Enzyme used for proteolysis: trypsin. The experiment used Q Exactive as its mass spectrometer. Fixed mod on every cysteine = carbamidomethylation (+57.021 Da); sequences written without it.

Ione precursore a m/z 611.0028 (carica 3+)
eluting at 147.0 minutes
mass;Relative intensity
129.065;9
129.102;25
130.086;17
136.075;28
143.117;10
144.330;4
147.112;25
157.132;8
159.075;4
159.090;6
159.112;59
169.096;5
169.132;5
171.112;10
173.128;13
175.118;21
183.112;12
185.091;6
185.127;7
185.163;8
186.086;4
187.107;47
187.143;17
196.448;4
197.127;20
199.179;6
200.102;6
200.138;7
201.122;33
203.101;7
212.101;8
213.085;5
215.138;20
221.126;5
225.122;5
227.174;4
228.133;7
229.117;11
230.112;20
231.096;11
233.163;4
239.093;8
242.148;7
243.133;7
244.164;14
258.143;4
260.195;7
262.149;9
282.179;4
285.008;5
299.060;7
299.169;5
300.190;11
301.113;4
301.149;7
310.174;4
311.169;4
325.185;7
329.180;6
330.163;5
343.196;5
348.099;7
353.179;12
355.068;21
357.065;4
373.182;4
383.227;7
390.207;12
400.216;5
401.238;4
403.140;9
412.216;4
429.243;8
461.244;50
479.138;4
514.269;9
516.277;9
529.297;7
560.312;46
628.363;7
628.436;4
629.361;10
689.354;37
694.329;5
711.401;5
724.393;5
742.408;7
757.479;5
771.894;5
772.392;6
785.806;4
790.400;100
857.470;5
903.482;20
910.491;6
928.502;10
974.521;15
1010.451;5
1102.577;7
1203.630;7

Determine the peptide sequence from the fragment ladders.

Given a precursor m/z of 611.0028 and a charge of 3+, the neutral mass equals 1829.987 Da.

Beginning at water plus a proton (19.018), read the y ions from the C-terminus:
y1 175.118: +156.100 = R
y2 262.149: +87.031 = S
y3 390.207: +128.058 = Q
y4 461.244: +71.037 = A
y5 560.312: +99.068 = V
y6 689.354: +129.042 = E
y7 790.400: +101.046 = T
y8 903.482: +113.082 = L/I
y9 974.521: +71.039 = A
y10 1102.577: +128.056 = Q
y11 1203.630: +101.053 = T
Last y ion to MH+: 627.36 = an unresolved gap

b ions, from the N-terminus, starting at a proton (1.007):
b2 187.107: +186.100 = a gap consistent with S + V
b3 300.190: +113.083 = L/I
b4 401.238: +101.048 = T
b5 529.297: +128.059 = Q
b6 628.363: +99.066 = V
b8 857.470: +229.107 = a gap consistent with Q + T
b9 928.502: +71.032 = A

Combined: [186.100]LTQVTQALTEVAQSR. These steps give only the mass of each gap. Each L may be isoleucine.

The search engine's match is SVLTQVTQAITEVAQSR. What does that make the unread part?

Gap 186.100 -> SV (186.100)
Whole peptide: calculated 1829.985 Da, measured 1829.987.

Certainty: high
Explained peaks: 143.12 [int(VA-CO)], 157.13 [int(AI-CO)], 159.11 [a(2)], 169.10 [b(2)-H2O], 171.11 [int(VA)], 173.13 [int(VT-CO)], 175.12 [y(1)], 183.11 [int(VT-H2O)], 185.13 [int(AI)], 187.11 [b(2)], 187.14 [int(LT-CO)], 197.13 [int(LT-H2O)], 200.10 [int(QA)], 200.14 [int(QV-CO)], 201.12 [int(VT)], 203.10 [int(TE-CO)], 212.10 [int(TQ-H2O)], 213.09 [int(TE-H2O)], 215.14 [int(LT)], 228.13 [int(QV)], 229.12 [int(EV)], 230.11 [int(TQ)], 231.10 [int(TE)], 262.15 [y(2)], 282.18 [b(3)-H2O], 299.17 [int(VAQ)], 300.19 [b(3)], 301.15 [int(TQA)], 311.17 [int(TQV-H2O)], 325.19 [int(LTQ-H2O)], 329.18 [int(TQV)], 330.16 [int(TEV)], 343.20 [int(LTQ)], 373.18 [y(3)-NH3], 383.23 [b(4)-H2O], 390.21 [y(3)], 400.22 [int(VTQA)], 401.24 [b(4)], 461.24 [y(4)], 529.30 [b(5)], 560.31 [y(5)], 628.36 [b(6)], 689.35 [y(6)], 711.40 [b(7)-H2O], 772.39 [y(7)-H2O], 790.40 [y(7)], 857.47 [b(8)], 903.48 [y(8)], 910.49 [b(9)-H2O], 928.50 [b(9)], 974.52 [y(9)], 1102.58 [y(10)], 1203.63 [y(11)]